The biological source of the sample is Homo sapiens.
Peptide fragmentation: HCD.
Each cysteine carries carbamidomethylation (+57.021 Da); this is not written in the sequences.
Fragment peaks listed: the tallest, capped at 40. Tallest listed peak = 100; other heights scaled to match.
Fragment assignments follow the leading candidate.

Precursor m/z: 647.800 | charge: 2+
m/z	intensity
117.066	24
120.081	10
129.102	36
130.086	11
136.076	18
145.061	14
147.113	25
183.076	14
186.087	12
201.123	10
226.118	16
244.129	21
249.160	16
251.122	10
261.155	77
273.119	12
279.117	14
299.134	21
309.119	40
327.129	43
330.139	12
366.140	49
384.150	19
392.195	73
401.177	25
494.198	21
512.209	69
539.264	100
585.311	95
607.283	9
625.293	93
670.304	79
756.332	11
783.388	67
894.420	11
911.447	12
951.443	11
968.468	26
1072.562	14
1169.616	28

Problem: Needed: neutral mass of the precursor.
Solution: A neutral mass of 1293.585 Da follows from (m/z − 1.00728) × 2.

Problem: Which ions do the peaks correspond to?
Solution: 147.113 [y1]; 261.155 [y2]; 392.195 [y3]; 539.264 [y4]; 670.304 [y5]; 783.388 [y6]; 911.447 [y7]; 968.468 [y8]; 183.076 [b2]; 327.129 [b4]; 384.150 [b5]; 512.209 [b6]; 625.293 [b7]; 756.332 [b8]; 129.102 [y1-H2O]; 130.086 [y1-NH3]; 244.129 [y2-NH3]; 894.420 [y7-NH3]; 951.443 [y8-NH3]; 309.119 [b4-H2O]; 366.140 [b5-H2O]; 494.198 [b6-H2O]; 607.283 [b7-H2O]; 299.134 [a4]; 117.066 [int. GS-CO]; 145.061 [int. GS]; 186.087 [int. GQ]; 251.122 [int. MF-CO]; 273.119 [int. SGQ]; 279.117 [int. MF]; 330.139 [int. GSGQ]; 120.081 [imm F]

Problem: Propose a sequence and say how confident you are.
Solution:
- [Gln->pyro-Glu]-QAGSGQLMFMNK (prob. 99%)

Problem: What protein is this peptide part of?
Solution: Inositol hexakisphosphate kinase 2 (IP6K2, Q9UHH9), residues 263 to 274.

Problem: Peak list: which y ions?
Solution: y1, y2, y3, y4, y5, y6, y7 and y8.

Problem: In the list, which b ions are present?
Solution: b2, b4, b5, b6, b7 and b8.